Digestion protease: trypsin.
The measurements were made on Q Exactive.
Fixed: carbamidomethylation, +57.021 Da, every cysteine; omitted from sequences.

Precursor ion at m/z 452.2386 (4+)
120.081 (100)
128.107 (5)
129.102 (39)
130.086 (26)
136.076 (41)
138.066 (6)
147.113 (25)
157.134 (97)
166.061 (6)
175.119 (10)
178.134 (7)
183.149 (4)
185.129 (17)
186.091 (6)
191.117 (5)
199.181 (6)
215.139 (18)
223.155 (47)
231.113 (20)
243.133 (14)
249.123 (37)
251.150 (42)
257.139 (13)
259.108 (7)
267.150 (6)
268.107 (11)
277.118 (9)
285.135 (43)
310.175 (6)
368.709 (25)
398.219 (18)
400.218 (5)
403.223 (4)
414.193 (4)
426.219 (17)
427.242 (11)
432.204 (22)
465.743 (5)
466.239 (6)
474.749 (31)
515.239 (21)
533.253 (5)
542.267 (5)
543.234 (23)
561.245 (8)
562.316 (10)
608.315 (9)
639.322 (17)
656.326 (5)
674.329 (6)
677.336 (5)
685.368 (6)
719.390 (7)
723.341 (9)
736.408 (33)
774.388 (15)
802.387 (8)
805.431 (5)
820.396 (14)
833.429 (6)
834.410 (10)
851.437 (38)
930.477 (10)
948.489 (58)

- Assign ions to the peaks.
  [(120.081, "imm. F"), (129.102, "y1-H2O"), (130.086, "y1-NH3"), (136.076, "imm. Y"), (147.113, "y1"), (157.134, "a2"), (185.129, "b2"), (215.139, "int. LE-CO"), (223.155, "int. HL-CO"), (243.133, "int. LE"), (249.123, "int. EF-CO"), (251.150, "int. HL"), (257.139, "int. FH-CO"), (259.108, "int. EF-H2O"), (277.118, "int. EF"), (285.135, "int. FH"), (310.175, "y2"), (368.709, "y6++"), (398.219, "int. FHL"), (400.218, "y10+++"), (426.219, "y7++"), (427.242, "int. GRVN"), (432.204, "int. FFH"), (465.743, "y8-H2O++"), (466.239, "y8-NH3++"), (474.749, "y8++"), (561.245, "int. EFFH"), (639.322, "int. PDGRVN"), (719.390, "y6-NH3"), (736.408, "y6"), (833.429, "y7-H2O"), (834.410, "y7-NH3"), (851.437, "y7"), (930.477, "y8-H2O"), (948.489, "y8")]

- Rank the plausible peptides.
  ALEFFHLPDGRVNYK, probability 99%

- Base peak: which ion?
  m/z 120.081 is imm. F: the immonium ion of phenylalanine.

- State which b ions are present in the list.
  b2.

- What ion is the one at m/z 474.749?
  The peak at m/z 474.749 comes from y8++, that is, the last 8 residues (PDGRVNYK), charge 2+.

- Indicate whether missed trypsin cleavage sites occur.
  Yes, 1; the enzyme did not cut after R11.